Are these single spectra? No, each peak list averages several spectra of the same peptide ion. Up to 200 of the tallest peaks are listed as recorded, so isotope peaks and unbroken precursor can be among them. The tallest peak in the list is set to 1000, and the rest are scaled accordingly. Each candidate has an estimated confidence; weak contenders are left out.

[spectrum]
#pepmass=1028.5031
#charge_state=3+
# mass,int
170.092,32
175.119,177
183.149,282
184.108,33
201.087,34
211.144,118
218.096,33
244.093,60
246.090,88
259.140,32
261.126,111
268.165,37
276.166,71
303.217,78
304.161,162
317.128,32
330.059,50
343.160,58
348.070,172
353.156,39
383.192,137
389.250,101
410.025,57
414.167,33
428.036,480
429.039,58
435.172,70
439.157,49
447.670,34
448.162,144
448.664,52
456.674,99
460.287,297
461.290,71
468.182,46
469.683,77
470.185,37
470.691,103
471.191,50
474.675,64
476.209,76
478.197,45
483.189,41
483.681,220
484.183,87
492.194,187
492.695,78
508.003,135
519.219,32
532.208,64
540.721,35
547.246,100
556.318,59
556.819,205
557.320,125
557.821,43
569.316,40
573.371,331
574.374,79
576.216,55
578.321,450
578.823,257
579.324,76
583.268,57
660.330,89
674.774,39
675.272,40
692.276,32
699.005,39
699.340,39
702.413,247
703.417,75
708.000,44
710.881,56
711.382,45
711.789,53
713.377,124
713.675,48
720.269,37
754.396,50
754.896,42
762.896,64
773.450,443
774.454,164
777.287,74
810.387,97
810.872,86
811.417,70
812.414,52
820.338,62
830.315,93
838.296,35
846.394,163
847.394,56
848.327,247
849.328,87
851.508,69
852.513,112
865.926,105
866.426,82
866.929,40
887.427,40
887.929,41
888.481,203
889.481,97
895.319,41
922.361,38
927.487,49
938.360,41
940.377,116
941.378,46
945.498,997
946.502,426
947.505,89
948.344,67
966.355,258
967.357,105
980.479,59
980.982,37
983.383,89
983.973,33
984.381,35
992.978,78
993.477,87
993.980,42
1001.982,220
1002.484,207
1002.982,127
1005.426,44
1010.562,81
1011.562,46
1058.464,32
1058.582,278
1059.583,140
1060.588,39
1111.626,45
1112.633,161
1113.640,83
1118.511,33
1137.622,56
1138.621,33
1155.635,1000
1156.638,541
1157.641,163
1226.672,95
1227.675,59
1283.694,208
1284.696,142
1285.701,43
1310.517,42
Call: TIIGFGSPNKAGTH(ph)DSHGAPLGDAEIALTR (99%)
Modifications: phosphorylation on H14 | Elemental formula: C130H208N39O46P | Calculated mass: 3082.4873 Da | Taxon: Escherichia coli | Order taken from the database: T1-D15
Annotated peaks:
y1	175.119
internal PL-CO	183.149
internal AE	201.087
internal PL	211.144
internal GDA	244.093
y2-NH3	259.140
internal PLG	268.165
y2	276.166
internal SHGA	353.156
internal PLGD	383.192
y3	389.250
y4	460.287
y4 isotope	461.290
y11-H2O 2+	569.316
y5	573.371
y5 isotope	574.374
y11 2+	578.321
y11 2+ isotope	578.823
y11 2+ 2nd isotope	579.324
internal PLGDAE	583.268
y6	702.413
y6 isotope	703.417
y14 2+	710.881
y14 2+ isotope	711.382
y15 2+	754.396
y15 2+ isotope	754.896
y7	773.450
y7 isotope	774.454
y8	888.481
y8 isotope	889.481
y9-H2O	927.487
y9	945.498
y9 isotope	946.502
y9 2nd isotope	947.505
y10	1058.582
y10 isotope	1059.583
y10 2nd isotope	1060.588
y11-H2O	1137.622
y11-H2O isotope	1138.621
y11	1155.635
y11 isotope	1156.638
y11 2nd isotope	1157.641
y12	1226.672
y12 isotope	1227.675
y13	1283.694
y13 isotope	1284.696
y13 2nd isotope	1285.701

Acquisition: Sample from Escherichia coli. Fragmentation by HCD.